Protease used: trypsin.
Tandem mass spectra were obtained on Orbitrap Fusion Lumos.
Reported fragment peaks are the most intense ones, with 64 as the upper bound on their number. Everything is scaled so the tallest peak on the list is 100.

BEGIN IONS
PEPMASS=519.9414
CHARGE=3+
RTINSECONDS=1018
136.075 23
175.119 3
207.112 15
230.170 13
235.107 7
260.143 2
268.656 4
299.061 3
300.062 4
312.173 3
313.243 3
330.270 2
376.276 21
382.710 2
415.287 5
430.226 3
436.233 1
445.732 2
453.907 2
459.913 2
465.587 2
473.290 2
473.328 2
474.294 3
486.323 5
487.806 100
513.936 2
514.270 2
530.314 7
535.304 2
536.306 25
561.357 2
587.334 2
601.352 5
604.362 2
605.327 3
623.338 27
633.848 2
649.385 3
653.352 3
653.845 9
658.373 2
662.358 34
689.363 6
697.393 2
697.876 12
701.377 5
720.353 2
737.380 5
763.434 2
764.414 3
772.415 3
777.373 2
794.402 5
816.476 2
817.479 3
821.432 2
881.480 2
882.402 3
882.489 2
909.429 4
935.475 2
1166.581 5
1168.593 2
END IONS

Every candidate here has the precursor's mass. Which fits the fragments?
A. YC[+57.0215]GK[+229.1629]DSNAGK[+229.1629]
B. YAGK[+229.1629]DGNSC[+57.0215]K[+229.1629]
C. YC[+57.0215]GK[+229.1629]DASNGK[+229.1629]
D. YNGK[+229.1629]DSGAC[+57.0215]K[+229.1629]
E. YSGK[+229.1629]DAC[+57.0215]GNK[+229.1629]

YAGK[+229.1629]DGNSC[+57.0215]K[+229.1629] (B).

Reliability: 99%
Peak identities:
136.075: imm(Y)
207.112: a2
230.170: whole tag
235.107: b2
260.143: y2-NH3++
268.656: y2++
312.173: y3++
376.276: y1
382.710: b5++
415.287: int(GK[+229.1629])
465.587: y9+++
473.290: int(K[+229.1629]D)
486.323: int(AGK[+229.1629])
513.936: parent-H2O+++
514.270: parent-NH3+++
530.314: int(GK[+229.1629]D)
536.306: y2
587.334: int(GK[+229.1629]DG)
601.352: int(AGK[+229.1629]D)
605.327: y3-H2O
623.338: y3
633.848: y7++
649.385: b4
653.352: y8-H2O++
653.845: y8-NH3++
662.358: y8++
689.363: y9-NH3++
697.876: y9++
720.353: y4-NH3
737.380: y4
764.414: b5
777.373: y5-NH3
794.402: y5
821.432: b6
909.429: y6
935.475: b7